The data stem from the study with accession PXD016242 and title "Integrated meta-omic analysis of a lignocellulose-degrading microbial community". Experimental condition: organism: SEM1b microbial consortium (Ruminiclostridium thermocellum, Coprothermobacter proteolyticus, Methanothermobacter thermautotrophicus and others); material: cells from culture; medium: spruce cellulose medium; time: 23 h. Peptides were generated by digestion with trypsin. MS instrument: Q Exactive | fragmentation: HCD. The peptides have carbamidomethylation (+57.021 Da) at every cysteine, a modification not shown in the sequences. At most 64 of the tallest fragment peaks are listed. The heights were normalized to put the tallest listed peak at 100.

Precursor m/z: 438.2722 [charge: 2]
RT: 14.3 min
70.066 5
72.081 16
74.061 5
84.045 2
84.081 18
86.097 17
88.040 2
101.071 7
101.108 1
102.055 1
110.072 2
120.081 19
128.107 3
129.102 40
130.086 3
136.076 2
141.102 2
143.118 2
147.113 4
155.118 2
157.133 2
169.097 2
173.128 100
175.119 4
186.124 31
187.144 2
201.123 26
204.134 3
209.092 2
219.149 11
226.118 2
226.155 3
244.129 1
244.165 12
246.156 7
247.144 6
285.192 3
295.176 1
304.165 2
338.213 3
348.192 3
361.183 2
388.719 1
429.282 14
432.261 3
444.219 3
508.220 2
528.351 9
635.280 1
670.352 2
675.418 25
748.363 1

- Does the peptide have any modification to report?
  The answer is no.

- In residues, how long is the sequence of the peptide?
  A total of 8 residues.

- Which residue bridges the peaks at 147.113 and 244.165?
  Observed difference: 97.052. Matching residue: proline (P). Residue mass: 97.053.

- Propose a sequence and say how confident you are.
  TVFVGKPK - high, 99%

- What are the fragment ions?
  70.066 is immonium P, 72.081 is immonium V, 74.061 is a1, 84.081 is immonium K-NH3, 101.108 is immonium K, 120.081 is immonium F, 129.102 is y1-H2O, 130.086 is y1-NH3, 147.113 is y1, 173.128 is a2, 186.124 is int. GK, 201.123 is b2, 219.149 is int. VF-CO, 226.155 is y2-H2O, 244.165 is y2, 247.144 is int. VF, 285.192 is int. VGK, 304.165 is int. FVG, 338.213 is y6(2+), 348.192 is b3, 429.282 is y4, 432.261 is int. FVGK, 528.351 is y5, 675.418 is y6

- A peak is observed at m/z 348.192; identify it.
  mz=348.192; ion=b3; description=the first 3 residues (TVF), charge 1+